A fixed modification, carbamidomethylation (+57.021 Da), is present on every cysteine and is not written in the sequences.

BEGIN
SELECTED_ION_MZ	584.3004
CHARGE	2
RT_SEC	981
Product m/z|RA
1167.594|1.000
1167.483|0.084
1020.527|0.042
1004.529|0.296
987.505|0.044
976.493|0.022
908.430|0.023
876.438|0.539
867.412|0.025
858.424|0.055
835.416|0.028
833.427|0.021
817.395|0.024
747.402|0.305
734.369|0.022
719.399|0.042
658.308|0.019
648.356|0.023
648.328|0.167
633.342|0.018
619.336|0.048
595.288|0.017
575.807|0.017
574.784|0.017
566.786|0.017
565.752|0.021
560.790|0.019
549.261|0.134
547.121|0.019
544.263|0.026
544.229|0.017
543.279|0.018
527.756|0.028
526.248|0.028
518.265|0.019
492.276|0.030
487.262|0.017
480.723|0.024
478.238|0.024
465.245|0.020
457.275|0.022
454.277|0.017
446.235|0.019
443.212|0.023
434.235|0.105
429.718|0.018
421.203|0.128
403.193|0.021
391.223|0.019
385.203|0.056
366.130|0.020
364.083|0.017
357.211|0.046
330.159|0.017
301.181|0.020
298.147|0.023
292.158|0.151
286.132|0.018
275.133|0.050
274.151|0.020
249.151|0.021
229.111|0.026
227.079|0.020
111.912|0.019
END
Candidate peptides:
1) YKEVVDTWK (very strong, 99%)
Chemical formula: C55H82N12O16 | Theoretical neutral mass: 1166.5972 Da | Matched intensity: 76% | Cleavages seen: 7 of 8 | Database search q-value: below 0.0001
Matched peaks: 1167.59 is precursor, 876.44 is y7, 747.40 is y6, 1004.53 is y8, 648.33 is y5, 292.16 is b2, 549.26 is y4, 421.20 is b3, 434.24 is y3, 858.42 is y7-18, 275.13 is y4^2, 619.34 is b5, 357.21 is internal KEV, 987.51 is y8-17, 835.42 is b7, 817.40 is b7-18, 443.21 is internal EVVD, 734.37 is b6, 403.19 is b3-18, 274.15 is b2-18, 429.72 is y7-18^2

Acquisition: The proteins underwent trypsin digestion.